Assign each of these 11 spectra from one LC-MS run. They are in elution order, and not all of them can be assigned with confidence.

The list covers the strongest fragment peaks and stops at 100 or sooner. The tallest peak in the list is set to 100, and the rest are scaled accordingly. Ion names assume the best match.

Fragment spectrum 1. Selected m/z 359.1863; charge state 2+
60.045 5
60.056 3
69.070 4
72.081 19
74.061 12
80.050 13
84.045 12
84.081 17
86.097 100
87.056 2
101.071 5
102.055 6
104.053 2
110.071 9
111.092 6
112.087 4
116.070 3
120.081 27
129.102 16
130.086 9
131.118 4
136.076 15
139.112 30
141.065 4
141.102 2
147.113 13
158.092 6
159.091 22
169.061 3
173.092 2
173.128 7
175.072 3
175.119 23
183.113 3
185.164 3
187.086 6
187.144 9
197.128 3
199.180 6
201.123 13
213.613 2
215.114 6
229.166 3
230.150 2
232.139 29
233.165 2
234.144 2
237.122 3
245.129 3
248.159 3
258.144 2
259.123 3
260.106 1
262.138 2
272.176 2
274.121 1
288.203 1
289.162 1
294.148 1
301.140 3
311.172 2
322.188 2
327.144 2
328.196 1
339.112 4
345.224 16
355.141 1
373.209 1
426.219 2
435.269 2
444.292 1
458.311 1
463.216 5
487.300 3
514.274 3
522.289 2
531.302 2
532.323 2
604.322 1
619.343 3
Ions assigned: none
Peptide call: no reliable match

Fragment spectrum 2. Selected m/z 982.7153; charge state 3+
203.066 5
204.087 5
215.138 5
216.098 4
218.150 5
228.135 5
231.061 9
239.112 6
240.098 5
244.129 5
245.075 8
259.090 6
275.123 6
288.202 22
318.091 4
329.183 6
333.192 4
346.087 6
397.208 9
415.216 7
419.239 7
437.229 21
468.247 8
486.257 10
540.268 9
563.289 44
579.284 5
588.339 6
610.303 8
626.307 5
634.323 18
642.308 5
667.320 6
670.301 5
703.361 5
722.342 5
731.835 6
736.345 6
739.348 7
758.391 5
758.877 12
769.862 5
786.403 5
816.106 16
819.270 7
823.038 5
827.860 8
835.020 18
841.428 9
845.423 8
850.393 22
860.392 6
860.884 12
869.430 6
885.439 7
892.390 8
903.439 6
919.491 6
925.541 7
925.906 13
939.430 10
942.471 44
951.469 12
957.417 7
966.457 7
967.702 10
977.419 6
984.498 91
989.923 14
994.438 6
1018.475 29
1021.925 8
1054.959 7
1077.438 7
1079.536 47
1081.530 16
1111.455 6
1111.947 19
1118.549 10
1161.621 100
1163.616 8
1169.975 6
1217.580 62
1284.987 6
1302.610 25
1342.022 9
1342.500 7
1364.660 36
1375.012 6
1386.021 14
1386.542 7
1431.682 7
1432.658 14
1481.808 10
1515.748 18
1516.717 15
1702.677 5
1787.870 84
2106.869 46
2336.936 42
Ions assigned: none
Peptide call: unassigned

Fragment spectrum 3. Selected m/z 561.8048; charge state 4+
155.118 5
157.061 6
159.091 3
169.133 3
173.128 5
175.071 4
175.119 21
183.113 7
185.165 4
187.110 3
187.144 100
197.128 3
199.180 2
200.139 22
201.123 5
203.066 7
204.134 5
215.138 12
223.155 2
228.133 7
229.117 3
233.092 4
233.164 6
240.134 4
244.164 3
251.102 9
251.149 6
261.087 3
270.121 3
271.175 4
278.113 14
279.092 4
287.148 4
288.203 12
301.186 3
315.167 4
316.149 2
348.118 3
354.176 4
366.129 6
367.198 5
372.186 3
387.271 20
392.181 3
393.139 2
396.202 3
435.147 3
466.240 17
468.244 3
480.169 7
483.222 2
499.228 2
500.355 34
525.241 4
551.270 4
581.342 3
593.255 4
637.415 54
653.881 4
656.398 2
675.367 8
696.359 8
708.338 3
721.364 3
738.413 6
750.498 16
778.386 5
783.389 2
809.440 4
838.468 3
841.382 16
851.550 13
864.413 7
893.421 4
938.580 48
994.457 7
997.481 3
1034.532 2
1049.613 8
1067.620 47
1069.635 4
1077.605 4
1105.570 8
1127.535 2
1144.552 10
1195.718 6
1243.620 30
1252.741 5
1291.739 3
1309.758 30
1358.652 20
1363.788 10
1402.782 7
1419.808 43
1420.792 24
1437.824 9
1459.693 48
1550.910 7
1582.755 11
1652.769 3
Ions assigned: none
Peptide call: unknown

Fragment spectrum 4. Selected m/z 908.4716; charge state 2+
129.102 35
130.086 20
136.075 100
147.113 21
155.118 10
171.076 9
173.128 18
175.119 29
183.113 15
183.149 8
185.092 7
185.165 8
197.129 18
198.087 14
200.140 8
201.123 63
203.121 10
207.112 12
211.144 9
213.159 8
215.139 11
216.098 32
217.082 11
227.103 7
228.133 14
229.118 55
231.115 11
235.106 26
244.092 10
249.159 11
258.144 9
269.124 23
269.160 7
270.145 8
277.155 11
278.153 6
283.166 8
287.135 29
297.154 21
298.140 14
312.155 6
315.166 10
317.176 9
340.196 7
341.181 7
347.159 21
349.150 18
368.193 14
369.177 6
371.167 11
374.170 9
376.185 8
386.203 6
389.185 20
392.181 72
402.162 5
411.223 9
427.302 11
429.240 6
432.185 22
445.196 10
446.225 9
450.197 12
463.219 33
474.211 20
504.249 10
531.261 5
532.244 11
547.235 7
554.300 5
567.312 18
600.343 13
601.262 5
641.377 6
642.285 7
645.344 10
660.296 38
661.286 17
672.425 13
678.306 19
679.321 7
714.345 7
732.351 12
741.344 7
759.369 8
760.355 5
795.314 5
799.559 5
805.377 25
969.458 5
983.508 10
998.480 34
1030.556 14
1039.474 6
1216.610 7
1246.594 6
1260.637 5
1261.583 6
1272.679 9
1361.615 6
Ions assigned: none
Peptide call: no confident match

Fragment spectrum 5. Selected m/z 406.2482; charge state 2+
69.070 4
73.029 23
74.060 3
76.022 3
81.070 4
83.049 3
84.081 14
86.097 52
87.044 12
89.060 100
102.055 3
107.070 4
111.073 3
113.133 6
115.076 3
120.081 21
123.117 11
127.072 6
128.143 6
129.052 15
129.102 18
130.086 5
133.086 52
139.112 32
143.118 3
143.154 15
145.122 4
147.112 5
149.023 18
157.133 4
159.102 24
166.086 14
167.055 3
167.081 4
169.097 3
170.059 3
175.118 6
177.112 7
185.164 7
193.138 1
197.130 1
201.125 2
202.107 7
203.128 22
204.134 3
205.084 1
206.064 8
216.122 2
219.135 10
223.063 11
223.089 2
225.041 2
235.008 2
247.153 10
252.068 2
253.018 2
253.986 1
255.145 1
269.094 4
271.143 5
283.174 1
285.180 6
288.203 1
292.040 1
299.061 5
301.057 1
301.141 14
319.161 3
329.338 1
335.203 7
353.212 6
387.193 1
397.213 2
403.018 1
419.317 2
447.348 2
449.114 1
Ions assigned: none
Peptide call: no peptide assigned

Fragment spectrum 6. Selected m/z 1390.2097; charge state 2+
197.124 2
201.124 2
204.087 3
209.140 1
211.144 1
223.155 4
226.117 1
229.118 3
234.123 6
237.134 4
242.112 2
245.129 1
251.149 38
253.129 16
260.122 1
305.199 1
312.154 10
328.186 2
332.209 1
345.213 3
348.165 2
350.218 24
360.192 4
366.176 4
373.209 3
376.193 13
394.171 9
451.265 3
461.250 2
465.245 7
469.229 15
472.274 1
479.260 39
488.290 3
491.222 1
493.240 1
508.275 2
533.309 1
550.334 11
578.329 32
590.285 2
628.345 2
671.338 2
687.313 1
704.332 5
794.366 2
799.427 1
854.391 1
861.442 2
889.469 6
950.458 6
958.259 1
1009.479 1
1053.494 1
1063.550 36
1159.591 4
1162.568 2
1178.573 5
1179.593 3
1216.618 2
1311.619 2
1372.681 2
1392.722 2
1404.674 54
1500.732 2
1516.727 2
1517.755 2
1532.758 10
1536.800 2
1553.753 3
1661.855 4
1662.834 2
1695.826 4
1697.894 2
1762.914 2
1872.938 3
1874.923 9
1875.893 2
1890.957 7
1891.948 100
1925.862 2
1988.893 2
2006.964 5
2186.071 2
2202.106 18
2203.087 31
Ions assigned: none
Peptide call: unassigned
Seems to contain ions of: LHVEVPVDPVYKPEDLFVNVDSNR (2+), giving 251.149 -> b2, 350.218 -> b3, 376.193 -> y3, 479.260 -> b4, 491.222 -> y4, 578.329 -> b5, 590.285 -> y5, 704.332 -> y6, 1063.550 -> y9, 1178.573 -> y10, 1404.674 -> y12, 1695.826 -> y14, 1891.948 -> y16

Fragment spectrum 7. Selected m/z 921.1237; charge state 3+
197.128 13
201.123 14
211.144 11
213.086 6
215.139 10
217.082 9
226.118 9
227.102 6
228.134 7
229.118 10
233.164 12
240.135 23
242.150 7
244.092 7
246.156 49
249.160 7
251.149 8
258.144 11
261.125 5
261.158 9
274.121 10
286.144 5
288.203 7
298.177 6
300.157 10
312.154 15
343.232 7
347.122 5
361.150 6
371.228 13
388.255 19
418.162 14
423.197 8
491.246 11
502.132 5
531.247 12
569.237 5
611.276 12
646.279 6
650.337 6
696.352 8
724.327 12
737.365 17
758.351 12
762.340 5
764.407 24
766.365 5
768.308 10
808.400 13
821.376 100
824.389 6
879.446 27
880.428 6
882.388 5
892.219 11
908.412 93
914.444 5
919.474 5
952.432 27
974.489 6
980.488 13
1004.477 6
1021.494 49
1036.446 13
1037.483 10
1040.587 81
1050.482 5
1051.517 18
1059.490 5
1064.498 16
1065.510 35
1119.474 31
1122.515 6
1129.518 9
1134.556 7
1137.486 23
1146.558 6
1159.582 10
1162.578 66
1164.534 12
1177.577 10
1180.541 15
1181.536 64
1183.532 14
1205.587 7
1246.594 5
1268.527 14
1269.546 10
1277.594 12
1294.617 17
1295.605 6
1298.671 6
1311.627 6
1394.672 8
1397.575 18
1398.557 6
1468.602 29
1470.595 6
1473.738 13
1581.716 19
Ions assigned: none
Peptide call: unknown
Seems to contain ions of: SELSGHFYDTMEALC[Carbamidomethyl]LSPSEFDAR (3+), giving 217.082 -> b2, 246.156 -> y2, 611.276 -> b6, 724.327 -> y6, 758.351 -> b7, 821.376 -> y7, 908.412 -> y8, 1021.494 -> y9, 1137.486 -> b10, 1268.527 -> b11, 1294.617 -> y11, 1397.575 -> b12, 1468.602 -> b13

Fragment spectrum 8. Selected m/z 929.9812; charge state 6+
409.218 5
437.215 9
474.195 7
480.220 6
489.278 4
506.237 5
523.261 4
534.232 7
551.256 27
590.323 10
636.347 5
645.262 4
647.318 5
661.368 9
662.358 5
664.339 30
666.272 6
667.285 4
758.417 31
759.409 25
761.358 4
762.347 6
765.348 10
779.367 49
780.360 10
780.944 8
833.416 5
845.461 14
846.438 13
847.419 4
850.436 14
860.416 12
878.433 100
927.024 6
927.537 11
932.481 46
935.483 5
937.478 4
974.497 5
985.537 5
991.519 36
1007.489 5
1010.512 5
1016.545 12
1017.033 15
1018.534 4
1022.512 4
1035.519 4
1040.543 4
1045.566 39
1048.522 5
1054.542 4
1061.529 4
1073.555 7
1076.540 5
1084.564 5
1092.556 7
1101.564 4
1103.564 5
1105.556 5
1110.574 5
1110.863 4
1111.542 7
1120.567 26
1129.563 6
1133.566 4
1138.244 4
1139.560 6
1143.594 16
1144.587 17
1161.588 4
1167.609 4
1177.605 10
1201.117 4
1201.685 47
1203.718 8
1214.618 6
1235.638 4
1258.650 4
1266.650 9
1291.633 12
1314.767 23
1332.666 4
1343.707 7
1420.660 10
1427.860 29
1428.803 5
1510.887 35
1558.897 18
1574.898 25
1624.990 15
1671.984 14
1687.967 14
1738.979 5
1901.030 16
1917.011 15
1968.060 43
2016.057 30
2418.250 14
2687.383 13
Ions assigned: none
Peptide call: unassigned

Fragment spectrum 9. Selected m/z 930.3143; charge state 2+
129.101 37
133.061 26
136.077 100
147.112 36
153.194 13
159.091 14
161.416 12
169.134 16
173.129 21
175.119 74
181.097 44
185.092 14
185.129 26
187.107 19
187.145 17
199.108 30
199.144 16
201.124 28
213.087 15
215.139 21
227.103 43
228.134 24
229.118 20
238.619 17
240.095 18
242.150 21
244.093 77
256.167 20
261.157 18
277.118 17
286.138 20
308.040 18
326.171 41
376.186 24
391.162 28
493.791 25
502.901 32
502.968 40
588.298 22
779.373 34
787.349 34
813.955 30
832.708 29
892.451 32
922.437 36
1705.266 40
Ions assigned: none
Peptide call: none found

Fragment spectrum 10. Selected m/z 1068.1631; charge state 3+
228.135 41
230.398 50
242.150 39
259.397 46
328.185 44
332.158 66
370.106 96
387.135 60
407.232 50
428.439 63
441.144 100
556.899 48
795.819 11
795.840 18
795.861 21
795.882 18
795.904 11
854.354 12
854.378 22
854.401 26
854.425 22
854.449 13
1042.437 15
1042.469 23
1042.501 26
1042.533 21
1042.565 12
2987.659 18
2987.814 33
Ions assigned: none
Peptide call: not identified

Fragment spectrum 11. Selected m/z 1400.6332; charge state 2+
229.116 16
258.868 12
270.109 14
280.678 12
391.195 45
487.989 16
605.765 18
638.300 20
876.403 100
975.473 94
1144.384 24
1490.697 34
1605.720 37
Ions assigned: none
Peptide call: none found

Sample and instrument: The specimen is from Schistosoma mansoni. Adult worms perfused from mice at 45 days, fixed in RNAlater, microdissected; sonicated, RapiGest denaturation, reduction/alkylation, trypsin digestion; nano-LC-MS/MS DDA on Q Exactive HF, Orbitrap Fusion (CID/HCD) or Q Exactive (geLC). Sample conditions: material: male posterior third (back end); time: adult, 45 days after mouse infection; sex: male. Protein cleavage by trypsin.